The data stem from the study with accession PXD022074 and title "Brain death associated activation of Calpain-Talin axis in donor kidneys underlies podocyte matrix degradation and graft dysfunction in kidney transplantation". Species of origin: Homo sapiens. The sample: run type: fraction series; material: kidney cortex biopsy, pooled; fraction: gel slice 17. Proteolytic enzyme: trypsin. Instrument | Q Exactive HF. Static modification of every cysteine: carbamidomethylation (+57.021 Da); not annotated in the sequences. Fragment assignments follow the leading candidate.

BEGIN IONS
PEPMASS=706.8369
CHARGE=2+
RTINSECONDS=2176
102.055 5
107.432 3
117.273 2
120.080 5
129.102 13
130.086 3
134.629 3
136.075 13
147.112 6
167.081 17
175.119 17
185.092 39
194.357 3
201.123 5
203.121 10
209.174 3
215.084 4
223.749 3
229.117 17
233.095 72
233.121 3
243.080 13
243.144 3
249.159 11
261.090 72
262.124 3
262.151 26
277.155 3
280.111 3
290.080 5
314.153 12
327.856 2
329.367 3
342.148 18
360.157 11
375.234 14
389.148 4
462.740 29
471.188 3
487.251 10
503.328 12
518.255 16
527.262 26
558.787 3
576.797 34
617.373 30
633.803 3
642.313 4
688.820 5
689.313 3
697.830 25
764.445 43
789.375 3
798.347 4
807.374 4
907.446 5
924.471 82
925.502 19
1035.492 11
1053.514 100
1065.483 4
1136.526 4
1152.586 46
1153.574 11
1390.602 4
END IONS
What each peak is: 1053.51 -> y8; 924.47 -> y7; 233.10 -> a2; 261.09 -> b2; 1152.59 -> y9; 764.45 -> y6; 576.80 -> y9 2+; 617.37 -> y5; 462.74 -> y7 2+; 527.26 -> y8 2+; 262.15 -> y2; 697.83 -> p-H2O 2+; 342.15 -> b3-H2O; 229.12 -> int(VE); 175.12 -> y1; 518.26 -> y8-H2O 2+; 375.23 -> y3; 243.08 -> b2-H2O; 503.33 -> y4; 1035.49 -> y8-H2O; 360.16 -> b3; 102.06 -> a1; 907.45 -> y7-NH3; 290.08 -> int(EC); 120.08 -> Imm-F; 201.12 -> int(IS); 642.31 -> y10 2+; 389.15 -> int(VEC); 471.19 -> b4-H2O; 633.80 -> y10-NH3 2+; 243.14 -> int(NK)
Best match: EMVECFNKISR (high, 99%)
Mods: only the fixed ones
Molecular formula: C59H97N17O19S2
Calculated monoisotopic mass: 1411.6588 Da
Precursor mass error: +0.3 ppm
Intensity explained: 76%
Backbone bonds with an ion: 10 of 10
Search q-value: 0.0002
Protein: Delta(3,5)-Delta(2,4)-dienoyl-CoA isomerase, mitochondrial (ECH1, Q13011)
Measured neutral mass: 1411.659 Da
Order not shown by the fragments: none